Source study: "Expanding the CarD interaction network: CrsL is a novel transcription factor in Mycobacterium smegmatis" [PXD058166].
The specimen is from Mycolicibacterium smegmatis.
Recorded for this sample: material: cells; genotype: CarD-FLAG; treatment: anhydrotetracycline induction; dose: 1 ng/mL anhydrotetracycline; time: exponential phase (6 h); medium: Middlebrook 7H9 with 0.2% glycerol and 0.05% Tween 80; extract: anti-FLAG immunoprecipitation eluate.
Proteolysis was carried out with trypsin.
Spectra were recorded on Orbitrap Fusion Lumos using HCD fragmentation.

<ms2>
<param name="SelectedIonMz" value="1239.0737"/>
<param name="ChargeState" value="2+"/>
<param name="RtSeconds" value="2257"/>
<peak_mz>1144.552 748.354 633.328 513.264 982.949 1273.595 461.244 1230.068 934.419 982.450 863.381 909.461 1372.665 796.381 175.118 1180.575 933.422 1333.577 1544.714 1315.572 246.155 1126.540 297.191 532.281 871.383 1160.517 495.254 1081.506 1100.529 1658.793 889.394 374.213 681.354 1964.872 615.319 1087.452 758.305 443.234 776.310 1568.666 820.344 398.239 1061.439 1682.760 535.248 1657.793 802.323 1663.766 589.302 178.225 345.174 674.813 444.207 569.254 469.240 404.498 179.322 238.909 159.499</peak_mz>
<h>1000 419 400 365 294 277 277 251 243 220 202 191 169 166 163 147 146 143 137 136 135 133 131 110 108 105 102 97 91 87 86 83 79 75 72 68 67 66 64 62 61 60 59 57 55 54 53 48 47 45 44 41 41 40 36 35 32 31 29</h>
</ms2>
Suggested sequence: PAKTDPADLGDVEPLADDTASQAR with an aluminium ion in place of three protons (+23.958 Da); the site is not settled
Confidence: 0.90
Alternative assignments: nothing close
From protein: Uncharacterized protein (MSMEI_5730, I7GFU6); Protein positions: 2-25; Taxon: Mycolicibacterium smegmatis; Precursor neutral mass: 2476.133 Da
Identified fragments:
| m/z | ion |
|---|---|
| 175.118 | y1 |
| 246.155 | y2 |
| 297.191 | b3 |
| 345.174 | internal KTD |
| 374.213 | y3 |
| 398.239 | b4 |
| 443.234 | y4-H2O |
| 461.244 | y4 |
| 495.254 | b5-H2O |
| 513.264 | b5 |
| 532.281 | y5 |
| 615.319 | y6-H2O |
| 633.328 | y6 |
| 681.354 | b7 |
| 748.354 | y7 |
| 802.323 | b8-H2O |
| 820.344 | b8 |
| 863.381 | y8 |
| 933.422 | b9 |
| 934.419 | y9 |
| 1087.452 | b11-H2O |
| 1126.540 | y11-H2O |
| 1144.552 | y11 |
| 1230.068 | precursor-H2O^2 |
| 1273.595 | y12 |
| 1315.572 | b13-H2O |
| 1333.577 | b13 |
| 1372.665 | y13 |
| 1544.714 | y15 |
| 1657.793 | y16 |
| 1658.793 | y16+i |
| 1964.872 | y19 |